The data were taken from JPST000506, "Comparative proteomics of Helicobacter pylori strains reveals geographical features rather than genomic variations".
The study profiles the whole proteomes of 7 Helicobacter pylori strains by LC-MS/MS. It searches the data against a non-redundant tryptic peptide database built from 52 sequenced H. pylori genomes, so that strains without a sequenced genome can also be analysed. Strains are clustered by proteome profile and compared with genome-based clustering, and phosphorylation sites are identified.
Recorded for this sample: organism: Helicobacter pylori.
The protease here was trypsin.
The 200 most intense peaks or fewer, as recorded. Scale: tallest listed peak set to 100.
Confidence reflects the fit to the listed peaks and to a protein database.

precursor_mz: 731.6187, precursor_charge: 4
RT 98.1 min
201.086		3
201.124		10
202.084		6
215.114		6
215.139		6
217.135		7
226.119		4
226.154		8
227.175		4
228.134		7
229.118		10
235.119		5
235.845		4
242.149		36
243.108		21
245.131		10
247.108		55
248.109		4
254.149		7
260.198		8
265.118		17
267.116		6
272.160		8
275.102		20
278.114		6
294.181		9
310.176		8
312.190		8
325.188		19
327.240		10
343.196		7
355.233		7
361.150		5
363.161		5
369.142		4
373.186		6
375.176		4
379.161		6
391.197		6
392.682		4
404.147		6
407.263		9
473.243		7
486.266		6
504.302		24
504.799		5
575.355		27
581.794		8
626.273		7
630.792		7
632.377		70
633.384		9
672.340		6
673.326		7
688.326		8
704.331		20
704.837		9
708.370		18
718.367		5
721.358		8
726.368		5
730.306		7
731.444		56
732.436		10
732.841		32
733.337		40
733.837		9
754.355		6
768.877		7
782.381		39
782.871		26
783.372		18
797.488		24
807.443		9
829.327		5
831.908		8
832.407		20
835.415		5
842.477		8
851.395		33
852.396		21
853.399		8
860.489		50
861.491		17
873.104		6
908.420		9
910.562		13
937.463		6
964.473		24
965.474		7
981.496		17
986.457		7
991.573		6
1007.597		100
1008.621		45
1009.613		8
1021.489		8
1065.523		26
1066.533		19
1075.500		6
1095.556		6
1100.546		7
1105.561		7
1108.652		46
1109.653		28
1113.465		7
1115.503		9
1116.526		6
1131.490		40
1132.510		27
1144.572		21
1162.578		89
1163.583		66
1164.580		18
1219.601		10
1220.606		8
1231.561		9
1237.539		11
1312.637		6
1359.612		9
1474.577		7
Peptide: SNRHNQH[Carbamidomethyl]TVEFGVVVPTIYNTYYK [15%] or SNRH[Carbamidomethyl]NQHTVEFGVVVPTIYNTYYK [15%] or none of these [70%]
Precursor neutral mass: 2922.446 Da
Peak labels (best match): 202.084 is b2; 294.181 is internal PTI-H2O; 310.176 is y2; 312.190 is internal PTI; 355.233 is internal GVVV; 361.150 is internal YNT-H2O; 379.161 is internal YNT; 391.197 is internal IYN; 473.243 is y3; 581.794 is y9^2+; 630.792 is b10^2+; 672.340 is y11-NH3^2+; 688.326 is y5; 704.331 is b11^2+; 704.837 is b11^2+ 13C; 782.381 is b13^2+; 782.871 is b13^2+ 13C; 783.372 is b13^2+ 13C2; 831.908 is b14^2+; 851.395 is y6; 852.396 is y6 13C; 853.399 is y6 13C2; 964.473 is y7; 965.474 is y7 13C; 1065.523 is y8; 1066.533 is y8 13C; 1144.572 is y9-H2O; 1162.578 is y9; 1163.583 is y9 13C; 1164.580 is y9 13C2